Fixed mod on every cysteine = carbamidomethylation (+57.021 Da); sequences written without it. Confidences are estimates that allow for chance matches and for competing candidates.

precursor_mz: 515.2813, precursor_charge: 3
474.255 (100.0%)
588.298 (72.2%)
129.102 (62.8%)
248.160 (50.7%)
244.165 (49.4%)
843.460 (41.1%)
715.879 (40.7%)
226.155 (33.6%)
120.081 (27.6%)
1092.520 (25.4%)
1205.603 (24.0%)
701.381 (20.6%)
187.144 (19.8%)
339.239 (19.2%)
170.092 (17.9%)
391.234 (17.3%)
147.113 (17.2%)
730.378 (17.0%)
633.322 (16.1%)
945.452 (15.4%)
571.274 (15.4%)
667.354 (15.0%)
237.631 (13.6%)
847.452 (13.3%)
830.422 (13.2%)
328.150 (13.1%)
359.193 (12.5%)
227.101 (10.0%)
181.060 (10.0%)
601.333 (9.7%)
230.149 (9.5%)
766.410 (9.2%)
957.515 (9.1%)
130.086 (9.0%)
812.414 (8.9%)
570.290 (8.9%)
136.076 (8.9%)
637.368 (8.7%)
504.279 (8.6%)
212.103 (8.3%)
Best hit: IPKLFDEINPETK - 99%
Chemical formula: C71H114N16O22
Monoisotopic mass: 1542.8294 Da
Bond coverage: 11 of 12
Protein match: Protein Z-dependent protease inhibitor (SERPINA10, Q9UK55)
Position in protein: 217-229
Organism: Homo sapiens
Peak assignments: {"immonium F": 120.081, "y1-H2O": 129.102, "y1-NH3": 130.086, "y1": 147.113, "NP internal": 212.103, "PK internal": 226.155, "PE internal": 227.101, "y2-H2O": 230.149, "y4²⁺": 237.631, "y2": 248.160, "PET internal": 328.150, "b3": 339.239, "y3-H2O": 359.193, "y4": 474.255, "KLFD internal": 504.279, "y5-H2O": 570.290, "y5-NH3": 571.274, "y5": 588.298, "PKLFD internal": 601.333, "y11²⁺": 667.354, "y6": 701.381, "y12²⁺": 715.879, "PKLFDE internal": 730.378, "y7-H2O": 812.414, "y7": 830.422, "b7": 843.460, "y8": 945.452, "y9": 1092.520, "y10": 1205.603}

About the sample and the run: The analysed material came from Homo sapiens. Digested with trypsin. Fragmentation = HCD.